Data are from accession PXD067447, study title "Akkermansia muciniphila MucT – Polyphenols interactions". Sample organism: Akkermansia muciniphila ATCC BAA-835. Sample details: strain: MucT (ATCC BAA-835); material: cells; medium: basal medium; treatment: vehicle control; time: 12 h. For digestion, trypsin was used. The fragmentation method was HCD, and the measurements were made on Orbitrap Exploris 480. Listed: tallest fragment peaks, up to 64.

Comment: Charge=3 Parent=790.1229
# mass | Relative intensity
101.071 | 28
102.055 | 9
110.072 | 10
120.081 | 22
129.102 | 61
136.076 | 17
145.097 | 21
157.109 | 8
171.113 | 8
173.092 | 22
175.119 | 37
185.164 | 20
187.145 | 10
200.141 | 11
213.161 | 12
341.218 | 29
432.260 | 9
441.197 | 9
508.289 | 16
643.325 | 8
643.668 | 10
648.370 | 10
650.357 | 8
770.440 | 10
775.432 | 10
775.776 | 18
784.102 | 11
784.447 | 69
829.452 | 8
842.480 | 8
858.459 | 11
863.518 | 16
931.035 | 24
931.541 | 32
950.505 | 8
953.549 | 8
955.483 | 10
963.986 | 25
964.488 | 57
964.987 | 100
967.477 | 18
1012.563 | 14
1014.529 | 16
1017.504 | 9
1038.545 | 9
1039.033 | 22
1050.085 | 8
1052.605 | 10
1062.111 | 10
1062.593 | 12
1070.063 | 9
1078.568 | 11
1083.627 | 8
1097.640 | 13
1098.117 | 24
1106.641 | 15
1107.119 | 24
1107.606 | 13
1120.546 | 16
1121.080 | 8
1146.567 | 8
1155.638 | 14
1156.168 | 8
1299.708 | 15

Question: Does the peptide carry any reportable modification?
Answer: No, none to report.

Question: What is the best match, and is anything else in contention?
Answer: RITLNLQNVPLREALEYVAR
Reliability: 99%

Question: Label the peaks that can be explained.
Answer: 101.07 [Imm-Q]; 102.06 [Imm-E]; 136.08 [Imm-Y]; 157.11 [y1-H2O]; 175.12 [y1]; 341.22 [internal-LNL]; 508.29 [y4]; 650.36 [y11-NH3^2]; 784.10 [precursor-H2O^3]; 784.45 [precursor-NH3^3]; 829.45 [y14^2]; 931.04 [b16^2]; 931.54 [b16^2+i]; 950.51 [y8]; 953.55 [b8]; 1012.56 [b17^2]; 1050.09 [y18^2]; 1052.61 [b9]; 1062.11 [b18^2]; 1097.64 [b19^2]; 1098.12 [y19-NH3^2]; 1106.64 [y19^2]; 1299.71 [y11-NH3]

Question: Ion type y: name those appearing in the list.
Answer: y1, y4, y8, y14, y18 and y19.

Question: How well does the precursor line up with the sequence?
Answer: We calculate m/z 790.1202, so the error is +3.5 ppm.

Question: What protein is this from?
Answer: Type II and III secretion system protein (Amuc_1638, B2UM14), residues 319 to 338.

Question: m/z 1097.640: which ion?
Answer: The signal at m/z 1097.640 corresponds to b19^2, namely the first 19 residues (RITLNLQNVPLREALEYVA), charge 2+.